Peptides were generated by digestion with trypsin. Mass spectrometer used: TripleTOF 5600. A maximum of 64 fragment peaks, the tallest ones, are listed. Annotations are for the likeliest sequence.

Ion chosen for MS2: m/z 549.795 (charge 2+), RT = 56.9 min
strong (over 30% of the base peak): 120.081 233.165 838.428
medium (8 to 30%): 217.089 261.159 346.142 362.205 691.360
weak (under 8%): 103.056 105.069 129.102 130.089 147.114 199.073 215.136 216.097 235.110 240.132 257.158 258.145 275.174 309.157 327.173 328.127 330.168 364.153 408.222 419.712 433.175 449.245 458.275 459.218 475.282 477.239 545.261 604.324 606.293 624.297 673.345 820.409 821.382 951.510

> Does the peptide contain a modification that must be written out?
None.

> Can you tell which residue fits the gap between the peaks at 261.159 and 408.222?
The gap equals 147.063 and corresponds to phenylalanine (F), which has a residue mass of 147.068.

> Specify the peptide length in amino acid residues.
9 residues.

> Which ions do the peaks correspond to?
147.11 is y1+ | 275.17 is y2+ | 362.21 is y3+ | 475.28 is y4+ | 604.32 is y5+ | 691.36 is y6+ | 838.43 is y7+ | 419.71 is y7++ | 951.51 is y8+ | 261.16 is b2+ | 408.22 is b3+ | 624.30 is b5+ | 129.10 is y1-H2O+ | 257.16 is y2-H2O+ | 258.15 is y2-NH3+ | 673.35 is y6-H2O+ | 820.41 is y7-H2O+ | 606.29 is b5-H2O+ | 233.17 is a2+ | 216.10 is internal SQ | 120.08 is F immonium

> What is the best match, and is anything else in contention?
FIFSEISQK - confident

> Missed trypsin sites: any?
No missed cleavages.

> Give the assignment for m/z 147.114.
That peak, m/z 147.114, is y1+: the last residue (K), charge 1+.

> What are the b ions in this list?
b2, b3 and b5.

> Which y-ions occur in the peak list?
y1, y2, y3, y4, y5, y6, y7 and y8.